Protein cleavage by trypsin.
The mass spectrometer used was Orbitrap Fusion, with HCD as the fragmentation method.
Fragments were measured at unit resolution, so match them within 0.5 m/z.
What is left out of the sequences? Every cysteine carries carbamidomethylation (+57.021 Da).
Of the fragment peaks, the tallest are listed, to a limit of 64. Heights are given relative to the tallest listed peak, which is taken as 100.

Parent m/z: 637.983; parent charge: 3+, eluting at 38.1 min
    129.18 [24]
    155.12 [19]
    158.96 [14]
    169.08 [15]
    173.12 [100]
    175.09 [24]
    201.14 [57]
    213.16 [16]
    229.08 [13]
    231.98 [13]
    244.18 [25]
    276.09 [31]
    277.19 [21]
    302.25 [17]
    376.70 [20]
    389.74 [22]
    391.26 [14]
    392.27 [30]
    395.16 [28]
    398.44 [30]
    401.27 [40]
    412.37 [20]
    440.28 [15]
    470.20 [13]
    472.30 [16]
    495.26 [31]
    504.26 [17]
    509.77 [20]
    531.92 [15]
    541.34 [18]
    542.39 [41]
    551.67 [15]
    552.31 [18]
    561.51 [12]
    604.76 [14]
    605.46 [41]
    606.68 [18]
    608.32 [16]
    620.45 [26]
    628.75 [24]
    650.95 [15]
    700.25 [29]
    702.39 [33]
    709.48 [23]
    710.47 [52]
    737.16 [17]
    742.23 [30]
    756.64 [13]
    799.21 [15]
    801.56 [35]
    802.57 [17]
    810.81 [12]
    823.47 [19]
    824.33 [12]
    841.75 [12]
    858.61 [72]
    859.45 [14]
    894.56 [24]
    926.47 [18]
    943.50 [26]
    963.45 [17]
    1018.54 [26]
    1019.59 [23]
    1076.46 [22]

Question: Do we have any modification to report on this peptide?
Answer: None to report.

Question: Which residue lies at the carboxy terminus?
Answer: Arginine [R].

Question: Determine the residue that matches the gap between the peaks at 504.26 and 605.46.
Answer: The residue matching the gap of 101.20 is threonine (T), residue mass 101.05.

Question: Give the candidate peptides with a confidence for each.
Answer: AAGHASSQIACGPVTLDTR
Certainty: 99%

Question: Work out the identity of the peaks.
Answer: 858.61 y8, 710.47 b8, 605.46 y5, 401.27 y7++, 801.56 y7, 495.26 b6, 276.09 y2, 1018.54 y9, 894.56 b10, 175.09 y1, 709.48 y13++, 509.77 y9++, 412.37 b9++, 823.47 b9, 504.26 y4, 802.57 y7 isotope, 859.45 y8 isotope, 391.26 y3, 824.33 b9 isotope

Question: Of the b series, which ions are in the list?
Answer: b6, b8, b9 and b10.